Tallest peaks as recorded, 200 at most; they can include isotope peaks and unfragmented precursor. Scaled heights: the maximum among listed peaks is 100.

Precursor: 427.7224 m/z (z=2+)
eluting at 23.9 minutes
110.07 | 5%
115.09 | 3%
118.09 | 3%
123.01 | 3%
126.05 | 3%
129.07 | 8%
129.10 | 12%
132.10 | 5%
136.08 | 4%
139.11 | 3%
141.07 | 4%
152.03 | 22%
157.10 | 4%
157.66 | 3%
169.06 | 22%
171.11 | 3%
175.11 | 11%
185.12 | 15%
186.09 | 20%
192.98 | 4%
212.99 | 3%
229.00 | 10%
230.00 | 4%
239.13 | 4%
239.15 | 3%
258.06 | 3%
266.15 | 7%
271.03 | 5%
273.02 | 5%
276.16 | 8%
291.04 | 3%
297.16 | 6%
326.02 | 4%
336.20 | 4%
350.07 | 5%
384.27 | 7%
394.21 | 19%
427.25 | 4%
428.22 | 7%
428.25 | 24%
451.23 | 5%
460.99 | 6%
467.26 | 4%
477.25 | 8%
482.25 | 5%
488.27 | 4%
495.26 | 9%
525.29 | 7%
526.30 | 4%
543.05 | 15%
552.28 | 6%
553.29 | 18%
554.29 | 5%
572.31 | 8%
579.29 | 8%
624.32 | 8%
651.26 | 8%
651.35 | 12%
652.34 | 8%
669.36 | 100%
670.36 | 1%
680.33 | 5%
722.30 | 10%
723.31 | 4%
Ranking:
#1 GQPPAQTGV - confident
Molecular formula: C36H59N11O13 | Error: +1.0 ppm | Backbone bonds with an ion: 6 of 8 | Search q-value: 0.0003 | Organism: Homo sapiens | Order taken from the database: G1-Q2, P4-A5
Assignments: 118.09: y1, 157.10: y2-H2O, 169.06: b2-NH3, 175.11: y2, 186.09: b2, 266.15: int PPA, 276.16: y3, 297.16: int PAQ, 394.21: int QPPA, 451.23: b5, 495.26: int PPAQT, 552.28: int PPAQTG, 572.31: y6, 579.29: b6, 651.35: y7-H2O, 652.34: a7, 669.36: y7, 670.36: y7 iso1, 680.33: b7

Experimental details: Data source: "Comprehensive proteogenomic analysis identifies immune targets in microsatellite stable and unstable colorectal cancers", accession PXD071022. Origin (species): Homo sapiens. Peptides analyzed as is, no protease digest. Instrument | Orbitrap Ascend.